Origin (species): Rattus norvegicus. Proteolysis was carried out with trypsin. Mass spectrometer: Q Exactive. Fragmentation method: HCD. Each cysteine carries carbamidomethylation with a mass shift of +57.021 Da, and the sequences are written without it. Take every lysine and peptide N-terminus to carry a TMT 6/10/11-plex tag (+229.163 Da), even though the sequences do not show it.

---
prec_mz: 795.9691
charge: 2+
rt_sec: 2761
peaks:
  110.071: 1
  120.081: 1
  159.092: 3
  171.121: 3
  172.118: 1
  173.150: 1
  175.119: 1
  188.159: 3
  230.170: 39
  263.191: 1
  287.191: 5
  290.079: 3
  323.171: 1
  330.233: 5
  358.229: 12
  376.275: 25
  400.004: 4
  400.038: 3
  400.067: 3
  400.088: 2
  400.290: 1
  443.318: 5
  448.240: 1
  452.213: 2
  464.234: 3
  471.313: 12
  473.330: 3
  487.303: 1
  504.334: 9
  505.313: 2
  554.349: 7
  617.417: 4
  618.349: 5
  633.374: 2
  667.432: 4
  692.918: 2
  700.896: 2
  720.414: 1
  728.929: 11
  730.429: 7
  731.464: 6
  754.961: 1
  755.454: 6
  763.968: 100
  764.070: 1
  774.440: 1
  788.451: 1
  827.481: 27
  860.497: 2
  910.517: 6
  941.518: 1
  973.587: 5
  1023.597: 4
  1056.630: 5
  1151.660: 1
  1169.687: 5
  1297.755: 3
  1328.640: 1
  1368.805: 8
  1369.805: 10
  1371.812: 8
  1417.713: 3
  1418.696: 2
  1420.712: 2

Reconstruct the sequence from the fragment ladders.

The precursor ion at m/z 795.9691 carries charge 2+, so its neutral mass is 1589.924 Da.

y ladder, read from the C-terminal end, beginning with water plus a proton (19.018):
y1 376.275: +357.257 = K(+229.16)
y2 504.334: +128.059 = Q
y3 617.417: +113.083 = L/I
y4 731.464: +114.047 = N
y5 860.497: +129.033 = E
y6 973.587: +113.090 = L/I
Last y ion to whole peptide (MH+): 617.34 = a gap, not read here

Series: b; read from: N-terminus; start: a proton (1.007):
b1 287.191: +286.184 = G with the terminal +229.16
b2 358.229: +71.038 = A
b3 471.313: +113.084 = L/I
b4 618.349: +147.036 = M(+15.99)

The matched peptide reads GALM(+15.99)LENLQK and has a calculated mass of 1589.922 Da. The mass differences alone cannot distinguish L from I.

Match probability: 99%
What each peak is: 230.170 [cleaved tag], 287.191 [b1], 330.233 [a2], 358.229 [b2], 376.275 [y1], 443.318 [a3], 471.313 [b3], 487.303 [y6^2+], 504.334 [y2], 554.349 [b4-CH4SO], 617.417 [y3], 618.349 [b4], 667.432 [b5-CH4SO], 731.464 [y4], 763.968 [p-CH4SO^2+], 860.497 [y5], 910.517 [b7-CH4SO], 973.587 [y6], 1023.597 [b8-CH4SO], 1056.630 [y7-CH4SO], 1151.660 [b9-CH4SO]